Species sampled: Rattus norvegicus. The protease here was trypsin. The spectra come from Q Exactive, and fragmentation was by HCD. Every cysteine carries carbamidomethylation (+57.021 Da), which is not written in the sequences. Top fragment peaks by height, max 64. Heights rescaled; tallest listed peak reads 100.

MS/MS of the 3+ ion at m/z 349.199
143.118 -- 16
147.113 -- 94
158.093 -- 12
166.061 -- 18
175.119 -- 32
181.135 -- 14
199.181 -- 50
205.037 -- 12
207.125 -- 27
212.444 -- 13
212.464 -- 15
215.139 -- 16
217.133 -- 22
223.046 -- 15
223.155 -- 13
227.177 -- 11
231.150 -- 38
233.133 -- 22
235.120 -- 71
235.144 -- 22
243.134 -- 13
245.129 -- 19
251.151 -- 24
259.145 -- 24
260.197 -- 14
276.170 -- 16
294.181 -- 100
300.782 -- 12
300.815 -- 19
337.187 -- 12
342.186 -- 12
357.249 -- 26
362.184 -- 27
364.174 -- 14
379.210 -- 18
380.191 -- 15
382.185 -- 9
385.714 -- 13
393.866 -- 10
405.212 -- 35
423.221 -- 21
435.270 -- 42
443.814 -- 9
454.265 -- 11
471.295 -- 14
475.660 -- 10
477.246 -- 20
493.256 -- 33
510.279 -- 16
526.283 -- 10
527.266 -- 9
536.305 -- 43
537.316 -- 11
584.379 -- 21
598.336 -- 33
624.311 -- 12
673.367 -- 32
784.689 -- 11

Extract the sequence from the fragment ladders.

Since the precursor at m/z 349.199 has charge 3+, its neutral mass is 1044.575 Da.

y ions read from the C-terminal end; the starting point is water plus a proton (19.018):
y1 147.113: +128.095 = K
y2 294.181: +147.068 = F
y3 423.221: +129.040 = E
y4 536.305: +113.084 = L/I
y5 673.367: +137.062 = H
Delta (MH+ - last y): 372.22 = an open gap

b ladder as read from the N-terminus, with a proton (1.007) as the base:
b2 276.170: +275.163 = tentatively F + K, order unknown
b4 510.279: +234.109 = tentatively A + Y, or F + S, or H + P, order unknown

From b 276.170, y 673.367 and the neutral mass: 97.05 = P

Partial sequence: [275.163 Da]PHLEFK. Leu and Ile weigh the same, so both are written L.

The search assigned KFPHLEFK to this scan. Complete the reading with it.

Gap 275.163 -> KF (275.163)
Calculated mass 1044.576 Da; observed 1044.575 Da.

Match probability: 0.99
Fragment ions:
294.181: y2
147.113: y1
536.305: y4
405.212: y3-H2O
493.256: b4-NH3
673.367: y5
362.184: HLE-H2O internal
259.145: b2-NH3
423.221: y3
477.246: PHLE internal
276.170: b2
510.279: b4
380.191: HLE internal
385.714: y6²⁺
337.187: y5²⁺
624.311: PHLEF internal
382.185: FPH internal